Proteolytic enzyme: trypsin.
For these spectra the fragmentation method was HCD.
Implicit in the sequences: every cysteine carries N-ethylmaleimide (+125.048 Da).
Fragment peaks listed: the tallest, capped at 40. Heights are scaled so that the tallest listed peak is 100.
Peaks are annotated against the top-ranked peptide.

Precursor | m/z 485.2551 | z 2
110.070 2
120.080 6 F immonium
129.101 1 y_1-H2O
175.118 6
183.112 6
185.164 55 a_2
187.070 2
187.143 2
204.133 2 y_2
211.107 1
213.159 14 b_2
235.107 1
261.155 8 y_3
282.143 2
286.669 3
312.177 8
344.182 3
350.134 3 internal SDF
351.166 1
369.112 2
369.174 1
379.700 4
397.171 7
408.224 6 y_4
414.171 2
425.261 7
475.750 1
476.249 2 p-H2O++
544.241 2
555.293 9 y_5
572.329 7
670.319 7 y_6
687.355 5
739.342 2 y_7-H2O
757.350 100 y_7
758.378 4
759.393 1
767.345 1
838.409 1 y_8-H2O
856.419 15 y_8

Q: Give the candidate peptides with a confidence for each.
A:
  LVSDFFGGK (secure, 99%)

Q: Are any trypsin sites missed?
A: No, none.

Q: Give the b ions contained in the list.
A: b2.

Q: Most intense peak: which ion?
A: Peak at m/z 757.350, assigned y_7: the last 7 residues (SDFFGGK), charge 1+.